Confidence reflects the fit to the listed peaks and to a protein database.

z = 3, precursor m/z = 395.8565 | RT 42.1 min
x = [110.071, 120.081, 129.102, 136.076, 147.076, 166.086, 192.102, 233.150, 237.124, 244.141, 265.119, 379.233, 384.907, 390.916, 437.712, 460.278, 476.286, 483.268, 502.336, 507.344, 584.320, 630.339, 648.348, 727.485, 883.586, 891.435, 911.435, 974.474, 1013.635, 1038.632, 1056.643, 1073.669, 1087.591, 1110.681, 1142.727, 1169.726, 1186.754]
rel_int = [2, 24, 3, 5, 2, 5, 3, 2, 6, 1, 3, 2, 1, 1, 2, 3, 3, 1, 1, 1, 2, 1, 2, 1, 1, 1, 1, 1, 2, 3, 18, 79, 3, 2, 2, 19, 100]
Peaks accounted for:
y1 +F: 166.086
b2 +RS: 244.141
b5 +KFE: 648.348
b7 +NE: 891.435
b5-H2O: 630.339
b7-NH3++: 437.712
imm(F): 120.081
Shortlist:
  RSKFENEEF, high
Modified residues: none | Chemical formula: C52H76N14O18 | Mass error: +1.2 ppm | Share of listed intensity explained: 11% | Protein match: Core-binding factor subunit beta (CBFB, Q13951) | Position in protein: 9-17

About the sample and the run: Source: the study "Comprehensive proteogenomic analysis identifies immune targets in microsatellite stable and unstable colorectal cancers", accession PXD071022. Taxon: Homo sapiens. Sample details: material: primary tumor tissue (colon); clinical group: colorectal adenocarcinoma; extract: HLA class I peptides (W6/32 immunoprecipitation). The peptides went into the measurement without being digested by a protease. Mass spectrometer used: Orbitrap Ascend.